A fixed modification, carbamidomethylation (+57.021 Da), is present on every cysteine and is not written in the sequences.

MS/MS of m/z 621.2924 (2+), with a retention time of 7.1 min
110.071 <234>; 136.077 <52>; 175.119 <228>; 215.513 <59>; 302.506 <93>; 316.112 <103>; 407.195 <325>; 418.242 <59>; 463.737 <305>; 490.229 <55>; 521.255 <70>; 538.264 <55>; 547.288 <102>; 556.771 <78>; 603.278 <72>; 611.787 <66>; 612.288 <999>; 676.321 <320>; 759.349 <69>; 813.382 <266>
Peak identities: 612.29: precursor-H2O++, 407.20: y6++, 676.32: y5, 463.74: y7++, 813.38: y6, 110.07: immonium H, 175.12: y1, 316.11: b3, 547.29: y4, 556.77: y9++, 521.26: y8++, 418.24: y3
Top hit: EADLHEEKDR
Probability correct: 99%
Other contenders: none
Modifications: none
Formula: C50H80N16O21
Monoisotopic mass: 1240.5684 Da
Matched intensity: 86%
Bonds covered: 8 of 9
Precursor neutral mass: 1240.570 Da
Residues whose order the peaks leave open: K8-D9

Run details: Sample origin: Nasonia vitripennis. Proteins were subjected to digestion with trypsin. The mass spectrometer used for acquisition was Q Exactive HF.